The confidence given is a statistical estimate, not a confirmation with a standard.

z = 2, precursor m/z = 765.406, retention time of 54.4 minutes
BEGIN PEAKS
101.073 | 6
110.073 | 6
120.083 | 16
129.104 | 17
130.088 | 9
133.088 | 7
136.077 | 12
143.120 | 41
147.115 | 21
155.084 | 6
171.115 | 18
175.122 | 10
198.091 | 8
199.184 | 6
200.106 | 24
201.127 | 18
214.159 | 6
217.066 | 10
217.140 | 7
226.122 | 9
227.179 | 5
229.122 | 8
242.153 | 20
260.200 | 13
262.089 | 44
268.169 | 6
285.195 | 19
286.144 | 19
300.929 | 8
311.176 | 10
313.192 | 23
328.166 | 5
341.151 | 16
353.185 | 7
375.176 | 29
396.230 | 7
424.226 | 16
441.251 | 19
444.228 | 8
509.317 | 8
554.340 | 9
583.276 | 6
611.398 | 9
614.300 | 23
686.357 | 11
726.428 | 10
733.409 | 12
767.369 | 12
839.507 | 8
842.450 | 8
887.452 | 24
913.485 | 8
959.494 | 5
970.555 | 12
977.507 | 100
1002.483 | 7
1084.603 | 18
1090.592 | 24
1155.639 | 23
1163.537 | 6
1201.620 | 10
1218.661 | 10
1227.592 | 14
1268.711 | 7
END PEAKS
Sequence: M(+15.99)NLANMIDHTLLK, probability 0.99
Molecular formula: C65H112N18O20S2; Calculated mass: 1528.7742 Da; Matched intensity: 28%; Cleavages seen: 9 of 12; Source protein: Deoxyribose-phosphate aldolase (deoC, A0A1D2K9D2); Organism: Brochothrix thermosphacta
Annotated peaks: H immonium at 110.073, y1-18 at 129.104, y1-17 at 130.088, y1 at 147.115, b2-64 at 198.091, y2 at 260.200, b2 at 262.089, b3-64 at 311.176, b3 at 375.176, y5 at 611.398, y6 at 726.428, p-64(2+) at 733.409, y7 at 839.507, y8 at 970.555, y9 at 1084.603, y10 at 1155.639, y11 at 1268.711

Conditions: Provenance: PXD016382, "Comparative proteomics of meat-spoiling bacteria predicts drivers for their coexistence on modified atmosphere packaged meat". The sample: material: bacterial cells; medium: meat simulation medium; time: exponential growth phase. The proteins were cleaved with trypsin. Spectra were recorded on Q Exactive HF-X using HCD fragmentation.